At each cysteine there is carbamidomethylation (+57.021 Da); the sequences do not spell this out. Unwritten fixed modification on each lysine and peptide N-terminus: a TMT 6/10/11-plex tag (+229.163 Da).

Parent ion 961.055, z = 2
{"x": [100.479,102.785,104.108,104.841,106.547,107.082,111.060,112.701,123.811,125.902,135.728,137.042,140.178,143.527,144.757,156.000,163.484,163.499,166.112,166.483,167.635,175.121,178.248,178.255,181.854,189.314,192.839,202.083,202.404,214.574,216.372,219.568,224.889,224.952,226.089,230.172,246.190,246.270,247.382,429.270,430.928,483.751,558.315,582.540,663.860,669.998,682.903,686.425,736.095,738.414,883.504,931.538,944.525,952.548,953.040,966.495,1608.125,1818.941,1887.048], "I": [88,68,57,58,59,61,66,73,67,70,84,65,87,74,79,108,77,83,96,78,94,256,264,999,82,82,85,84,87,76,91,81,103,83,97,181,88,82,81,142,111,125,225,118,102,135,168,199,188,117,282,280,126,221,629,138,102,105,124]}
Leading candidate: AQEAHEAIRPTSILR
Confidence in the match: 90%
Modified residues: only the fixed ones; Formula: C80[13C]4H142N25[15N]O25; Bond coverage: 5 of 14; Organism: Desulfitobacterium hafniense; Measured neutral mass: 1920.095 Da; Residues the ladder does not order: A1-Q2, A4-A7, I8-R9, P10-L14
Peak labels:
175.12	y1
230.17	tag ion
429.27	b2
483.75	b7++
558.32	b3
686.43	y6
738.41	y13-NH3++
952.55	precursor-NH3++
966.50	b7

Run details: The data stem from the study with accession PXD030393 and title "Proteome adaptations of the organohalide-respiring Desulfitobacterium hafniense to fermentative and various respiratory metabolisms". Derived from Desulfitobacterium hafniense DCB-2. Conditions of this sample: strain: DCB-2; material: cells; extract: OFF-Gel peptide fraction; fraction: 10. enzyme=trypsin. Instrument: Orbitrap Fusion Lumos; fragmentation: HCD.